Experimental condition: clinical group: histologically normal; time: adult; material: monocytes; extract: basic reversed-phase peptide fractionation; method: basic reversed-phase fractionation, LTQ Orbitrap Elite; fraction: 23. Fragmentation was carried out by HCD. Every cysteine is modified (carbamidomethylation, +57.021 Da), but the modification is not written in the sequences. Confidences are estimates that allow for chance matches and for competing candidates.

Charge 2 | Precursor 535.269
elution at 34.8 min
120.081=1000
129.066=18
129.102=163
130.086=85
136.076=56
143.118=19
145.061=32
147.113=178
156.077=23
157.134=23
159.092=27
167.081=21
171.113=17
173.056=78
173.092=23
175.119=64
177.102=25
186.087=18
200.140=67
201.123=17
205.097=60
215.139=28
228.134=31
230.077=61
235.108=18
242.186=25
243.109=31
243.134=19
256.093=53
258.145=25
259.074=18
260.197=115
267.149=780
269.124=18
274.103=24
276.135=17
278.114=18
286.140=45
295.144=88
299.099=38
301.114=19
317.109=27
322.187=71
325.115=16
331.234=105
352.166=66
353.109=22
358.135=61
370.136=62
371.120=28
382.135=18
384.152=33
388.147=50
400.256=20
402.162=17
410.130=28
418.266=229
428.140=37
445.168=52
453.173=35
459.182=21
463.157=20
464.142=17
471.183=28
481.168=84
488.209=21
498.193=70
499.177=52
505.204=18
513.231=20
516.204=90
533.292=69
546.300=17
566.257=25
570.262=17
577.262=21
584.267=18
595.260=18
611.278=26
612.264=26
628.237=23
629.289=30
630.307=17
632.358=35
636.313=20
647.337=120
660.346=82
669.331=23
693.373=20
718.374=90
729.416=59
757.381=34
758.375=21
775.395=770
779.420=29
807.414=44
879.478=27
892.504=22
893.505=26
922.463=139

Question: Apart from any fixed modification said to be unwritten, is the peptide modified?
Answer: No.

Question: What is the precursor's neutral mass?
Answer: The value is 1068.523 Da, the product of (m/z − 1.00728) and 2.

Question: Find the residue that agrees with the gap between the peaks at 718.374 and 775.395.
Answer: The difference is 57.021, which corresponds to glycine (G), residue mass 57.021.

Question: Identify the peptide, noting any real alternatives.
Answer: FFGANDSALK
Probability correct: 99%
Alternatives: nothing close

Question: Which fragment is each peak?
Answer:
  120.08 imm(F)
  129.07 internal-GA
  129.10 y1-H2O
  130.09 y1-NH3
  147.11 y1
  177.10 internal-FG-CO
  186.09 internal-AN
  205.10 internal-FG
  230.08 internal-ND
  242.19 y2-H2O
  243.11 internal-GAN
  256.09 internal-DSA-H2O
  258.15 y5-H2O^2
  260.20 y2
  267.15 y5^2
  274.10 internal-DSA
  276.14 internal-FGA
  295.14 b2
  299.10 internal-NDS-H2O
  301.11 internal-AND
  317.11 internal-NDS
  331.23 y3
  352.17 b3
  358.14 internal-GAND
  388.15 internal-ANDS
  400.26 y4-H2O
  418.27 y4
  533.29 y5
  630.31 y6-NH3
  647.34 y6
  718.37 y7
  757.38 y8-H2O
  758.38 y8-NH3
  775.40 y8
  922.46 y9